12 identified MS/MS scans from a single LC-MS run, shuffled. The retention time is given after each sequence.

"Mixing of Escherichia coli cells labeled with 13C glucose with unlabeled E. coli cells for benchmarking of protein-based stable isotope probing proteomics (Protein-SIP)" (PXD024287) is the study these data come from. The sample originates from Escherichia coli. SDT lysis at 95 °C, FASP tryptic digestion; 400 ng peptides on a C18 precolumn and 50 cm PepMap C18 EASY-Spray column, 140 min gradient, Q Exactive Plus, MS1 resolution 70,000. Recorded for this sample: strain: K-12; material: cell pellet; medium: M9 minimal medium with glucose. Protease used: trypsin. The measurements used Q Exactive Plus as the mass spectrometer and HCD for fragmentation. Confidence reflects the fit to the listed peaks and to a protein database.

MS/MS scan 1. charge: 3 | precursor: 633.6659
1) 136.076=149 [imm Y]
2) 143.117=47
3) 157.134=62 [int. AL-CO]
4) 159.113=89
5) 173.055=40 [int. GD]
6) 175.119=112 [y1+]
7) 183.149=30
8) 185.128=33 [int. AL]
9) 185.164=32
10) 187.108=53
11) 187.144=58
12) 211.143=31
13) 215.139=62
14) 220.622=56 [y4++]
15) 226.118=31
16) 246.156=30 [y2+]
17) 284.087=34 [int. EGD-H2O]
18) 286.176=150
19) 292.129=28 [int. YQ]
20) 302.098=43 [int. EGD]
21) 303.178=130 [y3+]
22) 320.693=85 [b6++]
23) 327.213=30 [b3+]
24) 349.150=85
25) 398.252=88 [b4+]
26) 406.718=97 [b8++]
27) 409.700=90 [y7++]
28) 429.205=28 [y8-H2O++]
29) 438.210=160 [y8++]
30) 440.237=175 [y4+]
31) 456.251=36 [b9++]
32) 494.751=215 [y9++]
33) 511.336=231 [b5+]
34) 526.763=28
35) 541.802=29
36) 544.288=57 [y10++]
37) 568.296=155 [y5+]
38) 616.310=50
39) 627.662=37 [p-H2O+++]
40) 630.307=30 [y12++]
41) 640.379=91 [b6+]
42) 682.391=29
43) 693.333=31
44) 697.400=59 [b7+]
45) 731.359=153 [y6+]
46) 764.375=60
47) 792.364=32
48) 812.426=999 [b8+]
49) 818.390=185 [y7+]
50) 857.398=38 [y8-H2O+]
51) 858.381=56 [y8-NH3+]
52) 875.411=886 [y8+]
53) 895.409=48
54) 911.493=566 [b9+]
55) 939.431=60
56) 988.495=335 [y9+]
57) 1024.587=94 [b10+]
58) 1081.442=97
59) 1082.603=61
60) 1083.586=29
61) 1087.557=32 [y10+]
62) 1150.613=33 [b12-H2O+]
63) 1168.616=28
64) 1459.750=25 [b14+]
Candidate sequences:
  RVAALEGDVLGSYQHGAR | near certain, 99%
Recorded at 57.9 min

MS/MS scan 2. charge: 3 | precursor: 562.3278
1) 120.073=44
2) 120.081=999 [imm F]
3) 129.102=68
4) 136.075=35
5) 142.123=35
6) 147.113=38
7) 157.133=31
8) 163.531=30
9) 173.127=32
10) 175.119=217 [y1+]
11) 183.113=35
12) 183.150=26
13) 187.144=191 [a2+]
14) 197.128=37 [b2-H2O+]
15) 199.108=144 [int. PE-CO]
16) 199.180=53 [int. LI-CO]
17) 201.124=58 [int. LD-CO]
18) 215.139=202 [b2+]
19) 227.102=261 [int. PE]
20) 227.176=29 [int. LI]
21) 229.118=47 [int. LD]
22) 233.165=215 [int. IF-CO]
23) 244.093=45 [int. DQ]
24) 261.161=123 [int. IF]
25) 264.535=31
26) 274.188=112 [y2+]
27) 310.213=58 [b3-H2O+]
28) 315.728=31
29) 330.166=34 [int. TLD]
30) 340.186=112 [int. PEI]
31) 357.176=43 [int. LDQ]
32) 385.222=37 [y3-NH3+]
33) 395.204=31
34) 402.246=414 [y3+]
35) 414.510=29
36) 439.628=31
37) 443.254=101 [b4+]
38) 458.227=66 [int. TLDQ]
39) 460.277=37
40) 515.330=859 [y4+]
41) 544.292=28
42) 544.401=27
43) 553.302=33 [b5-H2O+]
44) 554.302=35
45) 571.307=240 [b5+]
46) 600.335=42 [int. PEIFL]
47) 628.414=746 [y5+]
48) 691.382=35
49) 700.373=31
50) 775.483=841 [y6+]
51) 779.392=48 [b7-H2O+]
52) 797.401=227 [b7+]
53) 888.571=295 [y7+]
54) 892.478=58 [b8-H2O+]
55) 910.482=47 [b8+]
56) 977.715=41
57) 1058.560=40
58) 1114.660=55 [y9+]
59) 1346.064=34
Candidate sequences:
  ITLDQPEIFLIQVR | near certain, 99%
Recorded at 106.8 min

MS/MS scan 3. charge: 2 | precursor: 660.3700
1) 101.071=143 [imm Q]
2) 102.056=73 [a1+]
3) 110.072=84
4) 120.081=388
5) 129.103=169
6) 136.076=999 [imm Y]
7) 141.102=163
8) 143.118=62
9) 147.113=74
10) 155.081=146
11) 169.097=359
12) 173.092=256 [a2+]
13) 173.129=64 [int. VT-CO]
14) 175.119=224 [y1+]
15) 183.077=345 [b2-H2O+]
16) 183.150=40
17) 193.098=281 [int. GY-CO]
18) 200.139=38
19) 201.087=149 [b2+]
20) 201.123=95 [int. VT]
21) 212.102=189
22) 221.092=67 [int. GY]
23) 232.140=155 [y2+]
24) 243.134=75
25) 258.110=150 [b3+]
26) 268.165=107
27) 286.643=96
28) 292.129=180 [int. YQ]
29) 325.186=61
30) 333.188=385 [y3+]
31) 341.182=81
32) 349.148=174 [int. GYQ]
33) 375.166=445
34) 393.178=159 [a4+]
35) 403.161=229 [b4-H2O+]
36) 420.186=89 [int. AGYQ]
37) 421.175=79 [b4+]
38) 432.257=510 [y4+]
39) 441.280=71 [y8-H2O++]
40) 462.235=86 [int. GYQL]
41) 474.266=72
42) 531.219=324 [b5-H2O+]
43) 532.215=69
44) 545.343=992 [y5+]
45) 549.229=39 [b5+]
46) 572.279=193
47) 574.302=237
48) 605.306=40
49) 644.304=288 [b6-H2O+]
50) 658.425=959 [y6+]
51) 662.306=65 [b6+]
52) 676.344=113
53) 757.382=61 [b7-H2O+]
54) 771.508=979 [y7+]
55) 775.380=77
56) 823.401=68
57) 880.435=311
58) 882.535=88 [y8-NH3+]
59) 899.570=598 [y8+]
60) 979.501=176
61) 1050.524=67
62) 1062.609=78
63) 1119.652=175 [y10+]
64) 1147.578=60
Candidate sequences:
  EAGYQLIIVTGR | near certain, 99%
Recorded at 80.4 min

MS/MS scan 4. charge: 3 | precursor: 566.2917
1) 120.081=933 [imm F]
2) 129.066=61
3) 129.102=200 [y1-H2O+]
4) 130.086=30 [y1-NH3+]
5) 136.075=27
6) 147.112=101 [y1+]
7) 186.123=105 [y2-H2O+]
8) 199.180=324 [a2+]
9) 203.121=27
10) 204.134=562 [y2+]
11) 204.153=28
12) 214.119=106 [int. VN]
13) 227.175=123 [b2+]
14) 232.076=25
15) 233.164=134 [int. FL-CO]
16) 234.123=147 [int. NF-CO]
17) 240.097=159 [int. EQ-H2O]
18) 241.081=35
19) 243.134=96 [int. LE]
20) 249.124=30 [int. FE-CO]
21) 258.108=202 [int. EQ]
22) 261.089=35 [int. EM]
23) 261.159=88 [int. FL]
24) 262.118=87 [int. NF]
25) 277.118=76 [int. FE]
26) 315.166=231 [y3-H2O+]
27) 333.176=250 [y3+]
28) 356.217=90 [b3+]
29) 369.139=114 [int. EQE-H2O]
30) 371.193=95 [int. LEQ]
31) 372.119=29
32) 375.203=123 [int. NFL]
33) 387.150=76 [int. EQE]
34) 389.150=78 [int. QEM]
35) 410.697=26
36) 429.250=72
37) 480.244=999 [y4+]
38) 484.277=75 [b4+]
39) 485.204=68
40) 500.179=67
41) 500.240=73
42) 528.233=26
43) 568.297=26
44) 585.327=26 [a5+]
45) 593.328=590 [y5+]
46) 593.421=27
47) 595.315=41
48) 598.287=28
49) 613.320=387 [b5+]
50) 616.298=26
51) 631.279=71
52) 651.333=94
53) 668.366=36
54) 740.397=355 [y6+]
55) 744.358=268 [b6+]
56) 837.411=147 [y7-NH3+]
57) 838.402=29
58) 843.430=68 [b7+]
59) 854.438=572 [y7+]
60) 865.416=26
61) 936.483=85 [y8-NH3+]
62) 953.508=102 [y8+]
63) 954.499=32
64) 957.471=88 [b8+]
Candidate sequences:
  LLEQEMVNFLFEGK | near certain, 99%
Recorded at 114.8 min

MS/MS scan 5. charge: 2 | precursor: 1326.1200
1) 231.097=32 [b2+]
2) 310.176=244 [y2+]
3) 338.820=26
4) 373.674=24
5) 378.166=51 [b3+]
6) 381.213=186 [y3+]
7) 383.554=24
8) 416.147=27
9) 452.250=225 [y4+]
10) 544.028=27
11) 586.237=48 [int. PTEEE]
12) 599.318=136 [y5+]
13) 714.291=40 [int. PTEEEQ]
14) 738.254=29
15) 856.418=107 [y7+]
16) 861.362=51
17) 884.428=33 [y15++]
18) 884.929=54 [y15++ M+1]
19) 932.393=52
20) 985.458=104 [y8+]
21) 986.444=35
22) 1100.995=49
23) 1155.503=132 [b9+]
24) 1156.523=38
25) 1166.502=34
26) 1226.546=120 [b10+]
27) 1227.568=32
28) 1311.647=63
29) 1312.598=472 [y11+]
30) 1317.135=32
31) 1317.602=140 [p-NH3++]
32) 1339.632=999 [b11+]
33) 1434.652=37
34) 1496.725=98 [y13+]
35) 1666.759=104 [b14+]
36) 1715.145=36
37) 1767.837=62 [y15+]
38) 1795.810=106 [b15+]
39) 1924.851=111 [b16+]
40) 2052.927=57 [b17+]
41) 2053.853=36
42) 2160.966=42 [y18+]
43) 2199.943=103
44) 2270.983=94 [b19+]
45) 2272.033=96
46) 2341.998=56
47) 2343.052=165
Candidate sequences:
  TEFLFMDRDALPTEEEQFAAYK | near certain, 99%
Recorded at 97.2 min

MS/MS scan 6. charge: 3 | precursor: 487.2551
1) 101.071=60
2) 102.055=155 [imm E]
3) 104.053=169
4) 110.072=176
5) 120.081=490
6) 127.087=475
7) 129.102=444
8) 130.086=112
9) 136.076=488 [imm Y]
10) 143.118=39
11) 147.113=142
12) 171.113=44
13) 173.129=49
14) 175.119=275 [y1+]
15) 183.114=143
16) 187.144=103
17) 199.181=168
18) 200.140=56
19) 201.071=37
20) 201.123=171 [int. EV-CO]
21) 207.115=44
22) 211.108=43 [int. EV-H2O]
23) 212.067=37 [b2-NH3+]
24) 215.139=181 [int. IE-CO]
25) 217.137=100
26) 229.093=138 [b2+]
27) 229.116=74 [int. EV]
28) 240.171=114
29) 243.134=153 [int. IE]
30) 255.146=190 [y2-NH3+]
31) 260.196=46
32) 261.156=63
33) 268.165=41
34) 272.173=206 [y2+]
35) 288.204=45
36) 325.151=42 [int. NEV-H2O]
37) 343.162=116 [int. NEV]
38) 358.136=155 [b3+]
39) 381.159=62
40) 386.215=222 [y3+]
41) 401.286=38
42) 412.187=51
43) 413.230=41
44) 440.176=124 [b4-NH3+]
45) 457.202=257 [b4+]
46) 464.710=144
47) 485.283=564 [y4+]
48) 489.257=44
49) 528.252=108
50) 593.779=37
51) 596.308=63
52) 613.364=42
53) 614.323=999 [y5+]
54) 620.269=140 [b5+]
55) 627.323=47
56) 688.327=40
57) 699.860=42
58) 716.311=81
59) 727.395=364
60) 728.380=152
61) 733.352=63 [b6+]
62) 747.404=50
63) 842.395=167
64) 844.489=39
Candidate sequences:
  NNEVYLIEVNPR | near certain, 99%
Recorded at 75.7 min

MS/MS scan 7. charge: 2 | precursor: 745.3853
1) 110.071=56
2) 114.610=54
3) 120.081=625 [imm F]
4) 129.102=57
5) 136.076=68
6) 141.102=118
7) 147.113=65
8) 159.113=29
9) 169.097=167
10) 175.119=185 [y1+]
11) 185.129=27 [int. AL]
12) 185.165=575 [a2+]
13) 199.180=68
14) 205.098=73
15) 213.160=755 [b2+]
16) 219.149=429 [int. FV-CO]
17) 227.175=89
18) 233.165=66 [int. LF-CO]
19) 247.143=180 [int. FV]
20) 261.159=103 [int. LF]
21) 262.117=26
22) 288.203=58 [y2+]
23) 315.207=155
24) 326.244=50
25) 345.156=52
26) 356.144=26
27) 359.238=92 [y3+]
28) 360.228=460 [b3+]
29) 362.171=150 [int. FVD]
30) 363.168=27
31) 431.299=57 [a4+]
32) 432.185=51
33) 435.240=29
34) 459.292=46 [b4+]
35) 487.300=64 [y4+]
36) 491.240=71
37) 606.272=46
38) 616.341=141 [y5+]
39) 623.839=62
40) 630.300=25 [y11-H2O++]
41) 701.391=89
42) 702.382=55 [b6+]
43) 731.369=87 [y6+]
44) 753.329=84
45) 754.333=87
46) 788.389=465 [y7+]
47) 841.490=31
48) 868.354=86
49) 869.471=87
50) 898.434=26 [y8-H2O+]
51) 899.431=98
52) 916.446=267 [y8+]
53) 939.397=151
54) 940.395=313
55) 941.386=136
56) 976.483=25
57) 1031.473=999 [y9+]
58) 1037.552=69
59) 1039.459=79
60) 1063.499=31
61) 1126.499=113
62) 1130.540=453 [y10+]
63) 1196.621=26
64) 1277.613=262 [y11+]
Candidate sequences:
  VLFVDQGDEQALR | near certain, 99%
Recorded at 76.3 min

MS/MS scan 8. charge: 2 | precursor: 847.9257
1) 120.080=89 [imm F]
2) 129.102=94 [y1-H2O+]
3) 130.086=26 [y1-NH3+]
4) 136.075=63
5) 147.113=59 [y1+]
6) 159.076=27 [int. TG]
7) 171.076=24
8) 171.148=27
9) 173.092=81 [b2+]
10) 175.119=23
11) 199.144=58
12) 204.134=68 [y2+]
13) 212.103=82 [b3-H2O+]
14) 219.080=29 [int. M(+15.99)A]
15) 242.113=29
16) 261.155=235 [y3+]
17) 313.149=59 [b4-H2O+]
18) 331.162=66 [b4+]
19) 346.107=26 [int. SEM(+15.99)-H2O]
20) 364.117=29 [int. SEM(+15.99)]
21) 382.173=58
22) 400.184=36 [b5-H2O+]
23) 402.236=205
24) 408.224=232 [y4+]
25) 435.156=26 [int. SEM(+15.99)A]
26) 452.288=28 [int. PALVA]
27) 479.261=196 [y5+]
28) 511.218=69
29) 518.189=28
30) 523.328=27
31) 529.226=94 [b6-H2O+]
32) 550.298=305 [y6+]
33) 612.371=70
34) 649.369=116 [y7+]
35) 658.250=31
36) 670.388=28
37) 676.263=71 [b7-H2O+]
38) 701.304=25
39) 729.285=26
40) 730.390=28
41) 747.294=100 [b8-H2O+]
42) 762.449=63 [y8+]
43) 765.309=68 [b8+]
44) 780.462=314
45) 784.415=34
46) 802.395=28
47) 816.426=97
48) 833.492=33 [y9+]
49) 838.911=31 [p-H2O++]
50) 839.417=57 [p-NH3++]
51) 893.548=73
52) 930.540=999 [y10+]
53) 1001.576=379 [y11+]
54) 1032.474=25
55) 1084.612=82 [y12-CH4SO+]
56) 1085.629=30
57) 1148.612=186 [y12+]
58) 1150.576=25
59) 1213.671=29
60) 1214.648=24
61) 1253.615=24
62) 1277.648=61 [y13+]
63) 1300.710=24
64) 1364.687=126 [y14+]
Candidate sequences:
  ATGTSEM(+15.99)APALVAAFGGK | near certain, 99%
Recorded at 90.8 min

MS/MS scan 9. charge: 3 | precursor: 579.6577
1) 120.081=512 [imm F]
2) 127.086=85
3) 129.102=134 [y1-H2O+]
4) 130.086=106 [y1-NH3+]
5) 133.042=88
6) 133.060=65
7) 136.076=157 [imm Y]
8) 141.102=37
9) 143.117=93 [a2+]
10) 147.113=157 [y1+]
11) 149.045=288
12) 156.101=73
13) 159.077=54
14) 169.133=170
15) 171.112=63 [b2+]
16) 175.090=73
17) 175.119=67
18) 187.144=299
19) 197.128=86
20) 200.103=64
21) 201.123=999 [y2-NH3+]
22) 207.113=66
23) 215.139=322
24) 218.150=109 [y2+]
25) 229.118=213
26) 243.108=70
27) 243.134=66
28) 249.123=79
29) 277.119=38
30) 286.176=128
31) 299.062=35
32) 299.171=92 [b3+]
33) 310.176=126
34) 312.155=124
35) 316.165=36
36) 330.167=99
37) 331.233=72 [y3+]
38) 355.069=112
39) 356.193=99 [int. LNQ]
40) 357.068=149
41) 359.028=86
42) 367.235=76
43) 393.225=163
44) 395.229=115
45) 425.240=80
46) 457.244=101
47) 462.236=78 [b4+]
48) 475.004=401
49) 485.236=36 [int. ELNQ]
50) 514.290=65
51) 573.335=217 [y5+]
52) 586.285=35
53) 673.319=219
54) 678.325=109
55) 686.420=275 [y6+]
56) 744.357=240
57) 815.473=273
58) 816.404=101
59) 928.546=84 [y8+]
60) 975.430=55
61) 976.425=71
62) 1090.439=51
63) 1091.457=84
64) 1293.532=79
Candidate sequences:
  VAQYISFLELNQIAK | near certain, 99%
Likely also present: DITLAMDC(+57.02)AASEFYK/3 at m/z 578.93, with b2+ 229.12, y2+ 310.18, b3+ 330.17, y3+ 457.24, b5+ 514.29, y4+ 586.29, y5+ 673.32, y6+ 744.36, y8+ 975.43
Recorded at 101.3 min

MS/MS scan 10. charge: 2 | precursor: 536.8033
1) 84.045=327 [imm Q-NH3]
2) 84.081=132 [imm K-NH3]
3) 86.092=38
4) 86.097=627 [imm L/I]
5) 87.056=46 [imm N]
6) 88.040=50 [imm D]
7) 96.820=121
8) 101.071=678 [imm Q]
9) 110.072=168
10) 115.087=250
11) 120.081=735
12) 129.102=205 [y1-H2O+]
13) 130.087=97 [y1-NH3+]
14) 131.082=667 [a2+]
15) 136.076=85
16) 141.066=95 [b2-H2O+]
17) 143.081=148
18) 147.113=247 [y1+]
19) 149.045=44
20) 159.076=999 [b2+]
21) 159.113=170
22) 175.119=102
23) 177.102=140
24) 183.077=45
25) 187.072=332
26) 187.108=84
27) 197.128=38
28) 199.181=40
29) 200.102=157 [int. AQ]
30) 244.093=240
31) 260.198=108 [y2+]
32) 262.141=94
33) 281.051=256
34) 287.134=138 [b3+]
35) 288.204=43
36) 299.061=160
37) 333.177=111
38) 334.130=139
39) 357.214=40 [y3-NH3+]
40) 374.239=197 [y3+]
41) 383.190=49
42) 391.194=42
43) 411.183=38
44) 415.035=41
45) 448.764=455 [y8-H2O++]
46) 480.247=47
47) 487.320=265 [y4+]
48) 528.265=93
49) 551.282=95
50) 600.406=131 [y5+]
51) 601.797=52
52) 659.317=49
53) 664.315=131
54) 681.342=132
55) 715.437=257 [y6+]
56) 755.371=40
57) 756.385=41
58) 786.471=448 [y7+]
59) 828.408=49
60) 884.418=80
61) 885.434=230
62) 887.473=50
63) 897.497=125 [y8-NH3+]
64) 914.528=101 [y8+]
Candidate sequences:
  SAQADLLNLK | near certain, 99%
Likely also present: DAGFQAFADK/2 at m/z 535.25, with b2+ 187.07, b3+ 244.09, y2+ 262.14, y3+ 333.18, y4+ 480.25, y5+ 551.28
Recorded at 66.8 min

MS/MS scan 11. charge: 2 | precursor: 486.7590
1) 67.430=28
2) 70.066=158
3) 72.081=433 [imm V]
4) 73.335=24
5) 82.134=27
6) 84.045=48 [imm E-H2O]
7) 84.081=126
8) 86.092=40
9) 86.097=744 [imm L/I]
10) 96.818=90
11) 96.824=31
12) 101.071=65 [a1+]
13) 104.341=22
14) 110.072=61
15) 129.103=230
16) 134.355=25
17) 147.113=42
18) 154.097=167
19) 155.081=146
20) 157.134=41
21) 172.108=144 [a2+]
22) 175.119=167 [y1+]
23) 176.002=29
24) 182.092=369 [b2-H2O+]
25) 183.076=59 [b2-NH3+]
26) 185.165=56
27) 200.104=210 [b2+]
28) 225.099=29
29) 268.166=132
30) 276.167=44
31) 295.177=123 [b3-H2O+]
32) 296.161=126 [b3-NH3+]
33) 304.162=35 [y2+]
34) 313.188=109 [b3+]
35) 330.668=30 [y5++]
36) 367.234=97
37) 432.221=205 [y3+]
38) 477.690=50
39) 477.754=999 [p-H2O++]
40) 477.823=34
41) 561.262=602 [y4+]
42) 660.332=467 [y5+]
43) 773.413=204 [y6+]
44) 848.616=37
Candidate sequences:
  QAIVEQER | near certain, 99%
Recorded at 35.0 min

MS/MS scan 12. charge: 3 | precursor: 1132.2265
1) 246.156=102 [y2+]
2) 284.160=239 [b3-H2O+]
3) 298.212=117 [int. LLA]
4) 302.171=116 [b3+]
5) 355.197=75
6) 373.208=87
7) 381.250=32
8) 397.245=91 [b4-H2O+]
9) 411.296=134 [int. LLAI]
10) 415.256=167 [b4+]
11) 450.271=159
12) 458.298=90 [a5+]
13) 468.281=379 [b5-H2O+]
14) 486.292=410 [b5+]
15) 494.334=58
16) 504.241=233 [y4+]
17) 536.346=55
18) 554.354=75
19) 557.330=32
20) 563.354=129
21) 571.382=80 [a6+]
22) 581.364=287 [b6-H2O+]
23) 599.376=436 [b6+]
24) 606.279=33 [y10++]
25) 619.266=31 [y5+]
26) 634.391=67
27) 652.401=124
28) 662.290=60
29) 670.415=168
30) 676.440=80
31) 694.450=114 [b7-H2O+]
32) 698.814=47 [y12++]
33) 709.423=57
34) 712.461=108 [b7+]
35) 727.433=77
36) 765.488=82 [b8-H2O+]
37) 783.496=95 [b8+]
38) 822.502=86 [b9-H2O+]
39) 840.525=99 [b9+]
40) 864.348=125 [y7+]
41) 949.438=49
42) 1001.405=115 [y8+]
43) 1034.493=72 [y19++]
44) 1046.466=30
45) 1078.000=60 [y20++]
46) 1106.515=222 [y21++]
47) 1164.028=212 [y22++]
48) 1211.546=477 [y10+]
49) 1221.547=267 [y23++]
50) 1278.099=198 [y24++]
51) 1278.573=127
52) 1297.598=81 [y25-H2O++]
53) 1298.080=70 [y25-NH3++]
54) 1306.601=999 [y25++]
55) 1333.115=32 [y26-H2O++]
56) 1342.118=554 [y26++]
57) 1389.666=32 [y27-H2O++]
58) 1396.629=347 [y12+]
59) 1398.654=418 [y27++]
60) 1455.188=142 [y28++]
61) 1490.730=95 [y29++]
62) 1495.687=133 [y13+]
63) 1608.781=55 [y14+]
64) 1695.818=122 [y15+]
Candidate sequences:
  STLLAILAGLDDGSSGEVSLVGQPLHNMDEEAR | near certain, 99%
Recorded at 116.2 min